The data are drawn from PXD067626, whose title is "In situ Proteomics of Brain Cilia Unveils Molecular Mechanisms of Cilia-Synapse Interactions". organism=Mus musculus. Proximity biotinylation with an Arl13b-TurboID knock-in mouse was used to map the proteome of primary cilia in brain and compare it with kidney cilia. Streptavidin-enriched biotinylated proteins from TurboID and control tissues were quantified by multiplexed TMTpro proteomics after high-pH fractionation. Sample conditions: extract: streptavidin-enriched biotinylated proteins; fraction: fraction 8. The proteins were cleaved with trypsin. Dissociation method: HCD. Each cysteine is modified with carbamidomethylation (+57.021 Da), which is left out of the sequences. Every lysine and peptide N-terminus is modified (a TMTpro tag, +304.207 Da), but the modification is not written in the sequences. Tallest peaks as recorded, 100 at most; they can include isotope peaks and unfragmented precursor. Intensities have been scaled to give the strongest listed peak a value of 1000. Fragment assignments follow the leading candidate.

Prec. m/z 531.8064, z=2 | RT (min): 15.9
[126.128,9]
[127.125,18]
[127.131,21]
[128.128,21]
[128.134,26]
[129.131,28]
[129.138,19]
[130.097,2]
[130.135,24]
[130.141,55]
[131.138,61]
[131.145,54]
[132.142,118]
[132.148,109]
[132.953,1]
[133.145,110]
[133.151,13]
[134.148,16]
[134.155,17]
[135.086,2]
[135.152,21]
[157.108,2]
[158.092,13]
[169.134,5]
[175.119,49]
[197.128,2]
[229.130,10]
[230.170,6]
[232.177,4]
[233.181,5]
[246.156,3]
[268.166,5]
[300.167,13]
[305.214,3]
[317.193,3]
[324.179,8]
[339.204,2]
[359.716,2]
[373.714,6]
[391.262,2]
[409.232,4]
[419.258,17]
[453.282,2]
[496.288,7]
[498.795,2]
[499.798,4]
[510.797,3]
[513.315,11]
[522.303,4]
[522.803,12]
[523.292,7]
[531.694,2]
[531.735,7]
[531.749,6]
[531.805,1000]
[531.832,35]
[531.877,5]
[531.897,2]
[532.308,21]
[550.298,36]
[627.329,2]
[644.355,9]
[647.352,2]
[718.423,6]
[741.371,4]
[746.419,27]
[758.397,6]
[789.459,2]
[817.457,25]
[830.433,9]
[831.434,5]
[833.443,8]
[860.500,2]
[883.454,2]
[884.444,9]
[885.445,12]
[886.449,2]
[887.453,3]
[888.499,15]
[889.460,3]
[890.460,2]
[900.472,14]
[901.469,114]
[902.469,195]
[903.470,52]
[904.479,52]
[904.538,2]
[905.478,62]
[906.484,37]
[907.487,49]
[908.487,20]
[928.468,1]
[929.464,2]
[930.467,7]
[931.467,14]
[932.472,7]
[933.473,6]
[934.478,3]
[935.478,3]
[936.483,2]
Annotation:
175.119  y1 +R
246.156  y2 +A
317.193  y3 +A
513.315  y5 +PV
644.355  y6 +M
419.258  b1 +N
550.298  b2 +M
647.352  b3 +P
746.419  b4 +V
817.457  b5 +A
888.499  b6 +A
157.108  y1-H2O
158.092  y1-NH3
229.130  y2-NH3
300.167  y3-NH3
496.288  y5-NH3
627.329  y6-NH3
391.262  a1
522.303  a2
718.423  a4
789.459  a5
860.500  a6
522.803  precursor-H2O^2
523.292  precursor-NH3^2
531.805  precursor^2
268.166  internal PVA
339.204  internal PVAA
305.214  whole tag
126.128  reporter
127.125  reporter
127.131  reporter
128.128  reporter
128.134  reporter
129.131  reporter
129.138  reporter
130.135  reporter
130.141  reporter
131.138  reporter
131.145  reporter
132.142  reporter
132.148  reporter
133.145  reporter
133.151  reporter
134.148  reporter
134.155  reporter
135.152  reporter
What it could be: {"NMPVAAR": "99%"}
Molecular formula: C39[13C]7H80N12[15N]2O12S
Theoretical neutral mass: 1061.5976 Da
Precursor mass error: +0.6 ppm
Intensity explained: 71%
Bonds covered: 6 of 6
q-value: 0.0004
Species: Mus musculus
Observed mass: 1061.598 Da